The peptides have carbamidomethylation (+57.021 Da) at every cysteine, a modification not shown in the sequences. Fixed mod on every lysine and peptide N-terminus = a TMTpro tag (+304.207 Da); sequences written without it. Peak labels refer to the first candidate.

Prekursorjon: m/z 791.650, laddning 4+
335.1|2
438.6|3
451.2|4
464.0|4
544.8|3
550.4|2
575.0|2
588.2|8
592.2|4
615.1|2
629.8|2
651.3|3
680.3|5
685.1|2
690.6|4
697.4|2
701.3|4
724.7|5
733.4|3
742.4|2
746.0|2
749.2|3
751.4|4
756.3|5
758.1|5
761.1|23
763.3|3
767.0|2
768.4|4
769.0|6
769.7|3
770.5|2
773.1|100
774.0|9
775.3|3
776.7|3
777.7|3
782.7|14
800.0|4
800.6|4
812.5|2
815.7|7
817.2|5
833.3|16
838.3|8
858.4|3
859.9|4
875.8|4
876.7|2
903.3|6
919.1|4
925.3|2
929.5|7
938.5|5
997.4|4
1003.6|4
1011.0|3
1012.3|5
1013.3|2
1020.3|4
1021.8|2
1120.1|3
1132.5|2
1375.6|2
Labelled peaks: 588.2 (y5), 701.3 (y6 +I), 838.3 (y7 +H), 925.3 (y8 +S), 1012.3 (y9 +S), 1375.6 (y12 +SYL), 773.1 (y14^2 +GL), 438.6 (b4^2), 724.7 (b9^2), 938.5 (b14^2), 1120.1 (b17^2 +YLS), 1013.3 (y9 iso1)
Best candidate: NWRDP[+15.9949]DQTDGLGLSYLSSHIANVER, weak, 40% / NW[+15.9949]RDPDQTDGLGLSYLSSHIANVER, very weak, 20% / something unlisted, weak, 40%
The fragments leave the site open.
Measured neutral mass: 3162.571 Da

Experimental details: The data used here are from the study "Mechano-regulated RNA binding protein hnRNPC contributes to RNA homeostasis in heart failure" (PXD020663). Sample: Homo sapiens. The peptides come from proteins digested with trypsin. For these measurements the instrument was Orbitrap Fusion Lumos and fragmentation was done by CID. Expect fragment mass errors of up to 0.5 m/z.